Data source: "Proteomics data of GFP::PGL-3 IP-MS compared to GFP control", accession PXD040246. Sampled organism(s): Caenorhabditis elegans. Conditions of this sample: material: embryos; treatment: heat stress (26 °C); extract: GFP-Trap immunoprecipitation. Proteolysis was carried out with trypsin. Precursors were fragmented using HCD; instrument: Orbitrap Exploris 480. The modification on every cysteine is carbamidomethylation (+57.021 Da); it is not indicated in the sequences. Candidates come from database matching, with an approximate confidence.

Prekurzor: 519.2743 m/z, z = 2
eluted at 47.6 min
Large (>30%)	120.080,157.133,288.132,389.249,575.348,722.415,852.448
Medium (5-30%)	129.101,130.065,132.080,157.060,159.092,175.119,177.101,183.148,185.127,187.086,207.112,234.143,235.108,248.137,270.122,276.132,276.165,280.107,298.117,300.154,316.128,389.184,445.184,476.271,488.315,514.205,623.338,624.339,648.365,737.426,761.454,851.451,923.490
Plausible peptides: {"EWFSVITR": "99%"}
Elemental formula: C49H72N12O13
Bond coverage: 6 of 7
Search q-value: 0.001
Ions assigned:
| m/z | ion |
|---|---|
| 120.080 | imm. F |
| 159.092 | imm. W |
| 175.119 | y1 |
| 207.112 | FS-CO internal |
| 235.108 | FS internal |
| 276.165 | y2 |
| 288.132 | a2 |
| 298.117 | b2-H2O |
| 316.128 | b2 |
| 389.249 | y3 |
| 445.184 | b3-H2O |
| 488.315 | y4 |
| 575.348 | y5 |
| 722.415 | y6 |